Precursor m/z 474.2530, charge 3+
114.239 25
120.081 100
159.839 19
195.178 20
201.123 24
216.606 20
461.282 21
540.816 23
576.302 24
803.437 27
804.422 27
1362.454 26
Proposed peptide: FEDLLNLDSARK 0.90
PTMs: none
Chemical formula: C62H101N17O21
Mass error: +1.0 ppm
Bonds covered: 3 of 11
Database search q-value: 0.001
Protein match: Adenylosuccinate synthetase (purA, A0A4P9C7V0)
Protein's organism: Eubacterium maltosivorans
Annotated peaks:
imm(F) 120.08
y4 461.28
y5 576.30
y7 803.44

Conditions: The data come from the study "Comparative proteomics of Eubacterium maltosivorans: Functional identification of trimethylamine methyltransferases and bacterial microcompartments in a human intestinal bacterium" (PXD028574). Organism of origin: Eubacterium maltosivorans. Recorded for this sample: material: cells; medium: basal medium with 2.5 g/L peptone and 2.5 g/L yeast extract; treatment: carnitine; dose: 20 mM; time: late exponential phase. Digest: trypsin. Instrument used: Orbitrap Exploris 480. Fragmentation used: HCD.